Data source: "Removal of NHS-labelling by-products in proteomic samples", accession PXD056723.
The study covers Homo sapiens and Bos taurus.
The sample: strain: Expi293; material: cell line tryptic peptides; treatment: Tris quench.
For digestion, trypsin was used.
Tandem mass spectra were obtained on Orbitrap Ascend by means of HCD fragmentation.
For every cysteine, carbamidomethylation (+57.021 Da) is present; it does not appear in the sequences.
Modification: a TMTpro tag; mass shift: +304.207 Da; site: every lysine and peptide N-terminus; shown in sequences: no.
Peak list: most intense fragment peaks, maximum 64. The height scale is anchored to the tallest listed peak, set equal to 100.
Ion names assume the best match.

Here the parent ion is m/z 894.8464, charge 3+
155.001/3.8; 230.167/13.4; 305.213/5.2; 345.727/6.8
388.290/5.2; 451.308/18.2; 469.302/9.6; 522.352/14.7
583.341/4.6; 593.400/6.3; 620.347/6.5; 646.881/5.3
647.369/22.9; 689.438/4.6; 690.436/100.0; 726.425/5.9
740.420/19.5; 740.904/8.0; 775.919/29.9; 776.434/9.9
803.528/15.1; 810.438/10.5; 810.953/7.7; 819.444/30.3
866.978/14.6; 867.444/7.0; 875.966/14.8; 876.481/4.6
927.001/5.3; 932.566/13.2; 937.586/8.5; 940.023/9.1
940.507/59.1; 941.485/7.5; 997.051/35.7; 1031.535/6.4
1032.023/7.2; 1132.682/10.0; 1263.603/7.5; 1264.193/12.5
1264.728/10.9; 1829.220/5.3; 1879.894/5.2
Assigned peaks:
305.21  whole tag
345.73  y4++
451.31  y1
469.30  b3++
522.35  y2
583.34  b5++
593.40  y3
647.37  b6++
690.44  y4
740.42  b7++
775.92  b8++
803.53  y5
810.44  b9-H2O++
810.95  b9-NH3++
819.44  b9++
866.98  b10-H2O++
932.57  y6
937.59  b3
940.51  b11++
997.05  b12++
1132.68  y8
Assignment: KAEPMQWASLELPAAK (99%)
Formula: C104[13C]21H203N23[15N]6O32S | Mass error: -8.3 ppm | Bond coverage: 12 of 15 | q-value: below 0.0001 | Neutral mass: 2681.517 Da | Order not fixed by the main ion series: K1-E3, P4-M5